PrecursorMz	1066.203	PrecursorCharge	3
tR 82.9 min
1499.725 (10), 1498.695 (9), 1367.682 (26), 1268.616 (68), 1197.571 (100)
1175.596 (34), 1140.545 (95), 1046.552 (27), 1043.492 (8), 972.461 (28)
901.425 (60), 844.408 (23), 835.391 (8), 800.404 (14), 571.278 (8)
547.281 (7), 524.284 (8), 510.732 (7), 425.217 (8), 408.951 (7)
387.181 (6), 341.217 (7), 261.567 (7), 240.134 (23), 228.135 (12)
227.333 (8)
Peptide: NILKDEYGIEPAAGGAVMVAGPAAGPAEAAEEK
How sure: 0.90
Other candidates: none close
Elemental formula: C139H222N36O48S | Monoisotopic mass: 3195.5758 Da | Explained intensity: 87% | Cleavages seen: 13 of 32 | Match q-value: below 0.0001 | Species: Paracoccus denitrificans | Precursor neutral mass: 3195.587 Da | Order taken from the database: N1-I2, K4-I9, P11-A16, V17-M18, P26-K33
Labelled peaks: 844.408 -> y8, 901.425 -> y9, 972.461 -> y10, 1043.492 -> y11, 1140.545 -> y12, 1197.571 -> y13, 1268.616 -> y14, 1367.682 -> y15, 228.135 -> b2, 341.217 -> b3, 1046.552 -> b9, 1175.596 -> b10, 800.404 -> b16++, 387.181 -> y3-H2O, 240.134 -> internal PAA, 425.217 -> internal PAAGGA

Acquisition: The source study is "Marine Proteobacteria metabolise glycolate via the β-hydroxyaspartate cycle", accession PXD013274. Species sampled: Paracoccus denitrificans PD1222. The study asks how marine Proteobacteria assimilate glyoxylate derived from glycolate, and proposes the β-hydroxyaspartate cycle. The proteome of Paracoccus denitrificans grown on glycolate was compared with growth on succinate, with four replicate cultures per carbon source. The peptides result from digestion with trypsin. Spectra were acquired on Q Exactive.